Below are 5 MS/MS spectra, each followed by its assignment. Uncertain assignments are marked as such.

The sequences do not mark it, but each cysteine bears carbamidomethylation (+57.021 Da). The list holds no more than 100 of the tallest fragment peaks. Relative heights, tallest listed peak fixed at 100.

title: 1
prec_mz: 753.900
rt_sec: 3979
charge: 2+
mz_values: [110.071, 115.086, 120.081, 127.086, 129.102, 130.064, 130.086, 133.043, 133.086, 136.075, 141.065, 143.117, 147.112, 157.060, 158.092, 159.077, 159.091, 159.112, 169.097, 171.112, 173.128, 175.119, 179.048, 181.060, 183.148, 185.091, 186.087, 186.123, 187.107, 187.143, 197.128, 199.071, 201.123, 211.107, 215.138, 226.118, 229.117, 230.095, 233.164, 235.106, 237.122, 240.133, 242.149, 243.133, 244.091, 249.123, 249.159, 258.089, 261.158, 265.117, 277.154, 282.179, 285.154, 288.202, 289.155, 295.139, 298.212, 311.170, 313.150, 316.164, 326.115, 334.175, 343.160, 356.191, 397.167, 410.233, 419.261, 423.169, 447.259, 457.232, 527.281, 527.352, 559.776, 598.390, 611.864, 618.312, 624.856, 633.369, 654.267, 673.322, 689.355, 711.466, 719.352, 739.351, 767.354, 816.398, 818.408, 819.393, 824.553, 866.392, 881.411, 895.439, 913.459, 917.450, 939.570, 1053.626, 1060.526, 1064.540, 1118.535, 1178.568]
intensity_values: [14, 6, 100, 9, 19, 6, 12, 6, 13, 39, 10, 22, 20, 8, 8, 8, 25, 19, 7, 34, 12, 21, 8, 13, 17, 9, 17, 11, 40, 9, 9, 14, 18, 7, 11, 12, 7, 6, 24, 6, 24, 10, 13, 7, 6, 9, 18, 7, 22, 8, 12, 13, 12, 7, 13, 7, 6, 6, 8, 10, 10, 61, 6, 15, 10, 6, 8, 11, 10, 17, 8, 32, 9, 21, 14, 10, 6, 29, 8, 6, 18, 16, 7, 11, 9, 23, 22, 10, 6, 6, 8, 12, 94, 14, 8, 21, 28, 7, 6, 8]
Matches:
1. SVFIFPPSDEQLK (prob. 0.90)
PTMs: none
Fragment ions:
- imm(F), 120.08
- y8+, 913.46
- b3+, 334.18
- b2+, 187.11
- y9+, 1060.53
- y1+, 147.11
- a2+, 159.11
- y1-H2O+, 129.10
- y8++, 457.23
- y1-NH3+, 130.09
- int(PPSD), 397.17
- b4+, 447.26
- b3-H2O+, 316.16
- int(PPSDEQ), 654.27
- a4+, 419.26
- y6+, 719.35
- b2-H2O+, 169.10

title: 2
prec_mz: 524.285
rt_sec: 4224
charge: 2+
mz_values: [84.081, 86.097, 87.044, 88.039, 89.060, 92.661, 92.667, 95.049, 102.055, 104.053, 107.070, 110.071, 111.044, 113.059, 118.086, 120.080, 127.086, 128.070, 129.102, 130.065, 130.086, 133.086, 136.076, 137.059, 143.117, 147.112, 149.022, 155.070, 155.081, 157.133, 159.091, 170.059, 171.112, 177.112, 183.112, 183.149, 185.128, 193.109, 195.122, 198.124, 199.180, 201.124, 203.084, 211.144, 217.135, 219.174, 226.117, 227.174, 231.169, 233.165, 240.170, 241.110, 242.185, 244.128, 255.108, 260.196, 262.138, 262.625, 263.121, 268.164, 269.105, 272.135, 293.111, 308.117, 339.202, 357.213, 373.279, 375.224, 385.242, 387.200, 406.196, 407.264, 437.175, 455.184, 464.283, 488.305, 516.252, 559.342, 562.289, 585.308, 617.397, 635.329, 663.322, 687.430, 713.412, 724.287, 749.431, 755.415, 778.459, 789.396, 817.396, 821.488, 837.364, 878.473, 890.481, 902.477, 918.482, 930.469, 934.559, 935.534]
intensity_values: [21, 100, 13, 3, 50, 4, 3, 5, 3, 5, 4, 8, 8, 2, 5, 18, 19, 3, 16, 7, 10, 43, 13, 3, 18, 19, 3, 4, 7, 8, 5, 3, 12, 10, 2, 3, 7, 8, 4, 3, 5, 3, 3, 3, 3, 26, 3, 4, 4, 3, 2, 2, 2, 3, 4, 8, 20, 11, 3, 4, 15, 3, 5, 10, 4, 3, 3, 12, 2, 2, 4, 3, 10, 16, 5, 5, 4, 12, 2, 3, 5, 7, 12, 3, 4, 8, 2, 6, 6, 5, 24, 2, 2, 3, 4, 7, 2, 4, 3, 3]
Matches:
1. DRPFFPGLV (prob. 0.45)
Fragment ions:
- imm(L/I), 86.10
- b7+, 817.40
- imm(F), 120.08
- b5+, 663.32
- a5+, 635.33
- y1+, 118.09
- a7+, 789.40
- b8+, 930.47
- int(PGL), 268.16
- b2-NH3+, 255.11
- y2+, 231.17
- b4+, 516.25
- a1+, 88.04
- b2+, 272.14
- y4+, 385.24

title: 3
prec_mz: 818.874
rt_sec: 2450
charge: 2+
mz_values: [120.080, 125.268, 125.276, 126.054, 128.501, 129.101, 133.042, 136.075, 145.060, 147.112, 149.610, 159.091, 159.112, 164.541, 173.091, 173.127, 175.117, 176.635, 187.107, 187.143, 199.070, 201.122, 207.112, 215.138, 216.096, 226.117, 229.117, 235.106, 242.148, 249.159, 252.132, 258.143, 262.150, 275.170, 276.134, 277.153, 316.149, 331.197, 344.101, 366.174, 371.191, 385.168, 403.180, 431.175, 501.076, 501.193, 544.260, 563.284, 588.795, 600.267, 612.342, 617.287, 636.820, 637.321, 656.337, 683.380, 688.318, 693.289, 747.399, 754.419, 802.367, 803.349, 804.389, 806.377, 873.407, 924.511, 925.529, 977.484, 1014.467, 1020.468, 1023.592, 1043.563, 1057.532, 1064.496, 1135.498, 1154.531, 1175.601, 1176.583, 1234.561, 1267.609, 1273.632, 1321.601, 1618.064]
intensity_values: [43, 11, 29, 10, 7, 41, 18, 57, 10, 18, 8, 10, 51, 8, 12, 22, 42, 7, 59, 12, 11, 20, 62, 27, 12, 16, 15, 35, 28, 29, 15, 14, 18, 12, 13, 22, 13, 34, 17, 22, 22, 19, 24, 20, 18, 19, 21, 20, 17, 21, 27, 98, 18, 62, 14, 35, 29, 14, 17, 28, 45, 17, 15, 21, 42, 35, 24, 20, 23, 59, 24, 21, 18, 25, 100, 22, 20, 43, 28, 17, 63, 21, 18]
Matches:
1. SVESVDFANAPEESR (prob. 0.99)
PTMs: none
Protein match: Serpin B3 (SERPINB3, P29508)
Protein positions: 130-144
Fragment ions:
- y10+, 1135.50
- b6+, 617.29
- b2+, 187.11
- b10+, 1020.47
- a2+, 159.11
- y7+, 802.37
- imm(F), 120.08
- y1+, 175.12
- y8+, 873.41
- y6+, 688.32
- y11+, 1234.56
- b4+, 403.18
- y5-NH3+, 600.27
- y12+, 1321.60
- int(ESVD), 431.18
- b4-H2O+, 385.17
- y2+, 262.15
- b3+, 316.15

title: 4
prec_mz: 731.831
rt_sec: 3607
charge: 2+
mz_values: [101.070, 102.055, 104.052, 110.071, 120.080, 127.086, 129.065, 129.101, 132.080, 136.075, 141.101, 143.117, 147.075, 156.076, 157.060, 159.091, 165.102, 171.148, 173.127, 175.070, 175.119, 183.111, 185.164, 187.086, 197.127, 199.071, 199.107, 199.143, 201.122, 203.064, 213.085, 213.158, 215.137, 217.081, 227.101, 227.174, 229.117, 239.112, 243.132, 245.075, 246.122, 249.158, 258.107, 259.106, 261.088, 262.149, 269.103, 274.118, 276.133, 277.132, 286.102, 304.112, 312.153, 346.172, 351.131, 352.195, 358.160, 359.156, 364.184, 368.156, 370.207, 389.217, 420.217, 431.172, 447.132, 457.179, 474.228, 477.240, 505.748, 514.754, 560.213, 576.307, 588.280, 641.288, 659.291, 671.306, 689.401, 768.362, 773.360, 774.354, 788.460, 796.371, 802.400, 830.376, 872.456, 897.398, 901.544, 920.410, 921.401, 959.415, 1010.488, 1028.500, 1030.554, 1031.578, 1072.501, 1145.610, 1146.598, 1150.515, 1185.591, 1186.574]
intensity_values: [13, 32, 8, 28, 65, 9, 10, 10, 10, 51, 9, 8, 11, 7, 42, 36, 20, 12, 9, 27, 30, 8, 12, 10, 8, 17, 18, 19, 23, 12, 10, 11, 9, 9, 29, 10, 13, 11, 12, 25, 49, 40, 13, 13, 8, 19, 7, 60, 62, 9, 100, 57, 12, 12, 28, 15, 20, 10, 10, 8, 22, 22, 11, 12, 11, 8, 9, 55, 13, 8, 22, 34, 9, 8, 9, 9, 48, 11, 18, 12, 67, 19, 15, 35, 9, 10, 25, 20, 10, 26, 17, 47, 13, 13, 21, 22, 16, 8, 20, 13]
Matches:
1. SSEMPELTSMHTL (prob. 0.99)
PTMs: none
Protein match: Myeloperoxidase (MPO, P05164)
Protein positions: 406-418
Fragment ions:
- b3-H2O+, 286.10
- b3+, 304.11
- y9+, 1028.50
- b2-H2O+, 157.06
- imm(E), 102.06
- imm(H), 110.07
- b2+, 175.07
- y3+, 370.21
- y9-H2O+, 1010.49
- y7+, 802.40
- y3-H2O+, 352.20
- y9-H2O++, 505.75
- a2+, 147.08
- y6-H2O+, 671.31
- y5+, 588.28
- y2-H2O+, 215.14
- y9++, 514.75
- imm(M), 104.05

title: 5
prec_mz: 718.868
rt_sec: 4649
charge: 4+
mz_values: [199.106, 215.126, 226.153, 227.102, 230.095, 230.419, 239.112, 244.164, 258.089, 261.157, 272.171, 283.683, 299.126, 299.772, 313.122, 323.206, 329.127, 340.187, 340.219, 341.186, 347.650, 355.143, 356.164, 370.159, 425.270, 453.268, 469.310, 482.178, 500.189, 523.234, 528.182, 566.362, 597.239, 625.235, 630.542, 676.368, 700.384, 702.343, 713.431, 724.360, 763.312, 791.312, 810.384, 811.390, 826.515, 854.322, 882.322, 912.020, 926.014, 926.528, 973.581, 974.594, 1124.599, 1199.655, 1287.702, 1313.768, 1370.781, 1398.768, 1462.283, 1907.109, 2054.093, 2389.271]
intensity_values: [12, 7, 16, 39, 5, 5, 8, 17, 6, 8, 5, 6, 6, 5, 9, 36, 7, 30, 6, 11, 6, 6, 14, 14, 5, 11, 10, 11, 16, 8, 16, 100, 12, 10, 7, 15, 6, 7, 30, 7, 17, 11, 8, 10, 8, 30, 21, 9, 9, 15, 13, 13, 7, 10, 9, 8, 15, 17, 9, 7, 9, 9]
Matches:
1. THTCPPCPAPELLGGPS[Formyl]VFLFPPKPK (prob. 0.65)
2. THT[Formyl]CPPCPAPELLGGPSVFLFPPKPK (prob. 0.05)
Fragment ions for the first candidate:
- y5+, 566.36
- int(PPK), 323.21
- y6+, 713.43
- b7+, 854.32
- int(PEL), 340.19
- y13+, 1398.77
- y2+, 244.16
- y2-H2O+, 226.15
- b4+, 500.19
- y8+, 973.58
- b5+, 597.24
- int(PELL), 453.27
- b4-H2O+, 482.18
- y4+, 469.31
- y17++, 926.01
- int(PPCPA), 523.23
- y7+, 826.52
- b2+, 239.11
- int(CPA), 329.13
- int(CPP), 355.14
- b6++, 347.65
- b5++, 299.13
- y5++, 283.68

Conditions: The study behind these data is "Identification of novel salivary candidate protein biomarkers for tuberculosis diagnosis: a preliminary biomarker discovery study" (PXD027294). Sample origin: Homo sapiens. Protease for the digest: trypsin. Instrument and fragmentation method: Q Exactive, HCD.